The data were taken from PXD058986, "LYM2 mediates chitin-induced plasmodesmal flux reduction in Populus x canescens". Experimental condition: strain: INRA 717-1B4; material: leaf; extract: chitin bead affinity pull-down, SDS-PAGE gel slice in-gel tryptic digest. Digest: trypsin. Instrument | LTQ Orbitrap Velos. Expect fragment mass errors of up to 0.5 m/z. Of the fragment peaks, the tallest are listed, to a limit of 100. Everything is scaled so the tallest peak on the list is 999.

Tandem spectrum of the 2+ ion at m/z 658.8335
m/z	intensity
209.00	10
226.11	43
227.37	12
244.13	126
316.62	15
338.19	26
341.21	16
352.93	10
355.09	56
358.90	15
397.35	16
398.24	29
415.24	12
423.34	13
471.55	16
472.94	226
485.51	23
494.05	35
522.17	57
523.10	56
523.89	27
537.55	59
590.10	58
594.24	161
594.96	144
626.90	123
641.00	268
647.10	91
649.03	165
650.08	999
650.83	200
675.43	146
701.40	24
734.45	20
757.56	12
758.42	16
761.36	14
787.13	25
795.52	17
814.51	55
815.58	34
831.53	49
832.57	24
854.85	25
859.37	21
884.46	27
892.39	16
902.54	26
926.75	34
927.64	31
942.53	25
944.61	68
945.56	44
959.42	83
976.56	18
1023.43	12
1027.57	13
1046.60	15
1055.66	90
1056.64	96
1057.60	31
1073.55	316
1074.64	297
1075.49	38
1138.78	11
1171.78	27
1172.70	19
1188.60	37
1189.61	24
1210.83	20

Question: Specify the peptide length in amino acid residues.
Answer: The peptide has 11 residues.

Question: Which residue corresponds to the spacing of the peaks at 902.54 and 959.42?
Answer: Measured gap 56.88 versus residue mass 57.02: a match to glycine (G).

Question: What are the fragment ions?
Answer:
- precursor-H2O²⁺, 650.08
- y9 or b9, 1073.55
- y8²⁺, 472.94
- y10²⁺, 594.24
- y6, 675.43
- b2 or y2, 244.13
- y9-NH3 or b9-NH3, 1056.64
- y9-H2O or b9-H2O, 1055.66
- b8, 959.42
- y8, 944.61
- b3-H2O, 355.09
- y7-NH3, 814.51
- y7, 831.53
- y8 isotope, 945.56
- b2-H2O, 226.11
- y7-NH3 isotope, 815.58
- y4-NH3, 398.24
- b7-H2O, 884.46
- y6²⁺, 338.19
- b7, 902.54
- b8-NH3, 942.53
- y7 isotope, 832.57
- y4, 415.24

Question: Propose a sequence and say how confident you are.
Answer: ENEIRPYGNPK (near certain)

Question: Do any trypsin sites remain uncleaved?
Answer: Missed cleavages: none.

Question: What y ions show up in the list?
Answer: y4, y6, y7, y8 and y10.

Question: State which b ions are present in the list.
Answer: b7 and b8.

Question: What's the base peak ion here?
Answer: Peak m/z 650.08 -> precursor-H2O²⁺: the whole peptide after loss of water.